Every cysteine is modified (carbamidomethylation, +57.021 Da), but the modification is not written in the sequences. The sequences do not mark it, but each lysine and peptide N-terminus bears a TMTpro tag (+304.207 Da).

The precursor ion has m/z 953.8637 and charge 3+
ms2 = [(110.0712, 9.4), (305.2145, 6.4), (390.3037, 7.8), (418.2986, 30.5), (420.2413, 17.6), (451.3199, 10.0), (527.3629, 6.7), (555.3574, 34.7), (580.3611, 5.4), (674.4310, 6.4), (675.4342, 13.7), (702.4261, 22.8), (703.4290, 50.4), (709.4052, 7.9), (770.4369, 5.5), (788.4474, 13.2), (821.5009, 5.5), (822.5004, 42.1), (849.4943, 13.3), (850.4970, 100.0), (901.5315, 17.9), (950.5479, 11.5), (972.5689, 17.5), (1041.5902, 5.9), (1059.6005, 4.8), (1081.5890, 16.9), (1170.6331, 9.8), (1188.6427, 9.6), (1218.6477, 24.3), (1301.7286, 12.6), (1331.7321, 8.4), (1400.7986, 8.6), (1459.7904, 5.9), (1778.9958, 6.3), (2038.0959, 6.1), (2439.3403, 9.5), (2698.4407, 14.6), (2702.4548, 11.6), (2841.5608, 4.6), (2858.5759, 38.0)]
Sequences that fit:
* DPASLLASELVQLHMQLEEK, probability 99%
Mods: only the fixed ones
Precursor error: -0.6 ppm
Share of listed intensity explained: 37%
Backbone bonds with an ion: 16 of 19
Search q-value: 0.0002
Order taken from the database: P2-L5
Interpreted peaks:
110.0712  imm(H)
305.2145  tag ion
420.2413  b(1)
451.3199  y(1)
580.3611  y(2)
709.4052  y(3)
770.4369  b(5)-H2O
788.4474  b(5)
901.5315  b(6)
950.5479  y(5)
972.5689  b(7)
1041.5902  b(8)-H2O
1059.6005  b(8)
1081.5890  y(6)
1170.6331  b(9)-H2O
1188.6427  b(9)
1218.6477  y(7)
1301.7286  b(10)
1331.7321  y(8)
1400.7986  b(11)
1459.7904  y(9)
1778.9958  b(14)
2038.0959  b(16)

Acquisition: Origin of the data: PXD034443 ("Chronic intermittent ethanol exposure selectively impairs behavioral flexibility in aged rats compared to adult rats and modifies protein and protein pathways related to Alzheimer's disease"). Species sampled: Rattus norvegicus. Recorded for this sample: material: hippocampus; time: aged (70 weeks old at start); tmt mix: ethanol gavage and water gavage rats; fraction: 6. Proteins were subjected to digestion with trypsin. Recorded on Q Exactive HF.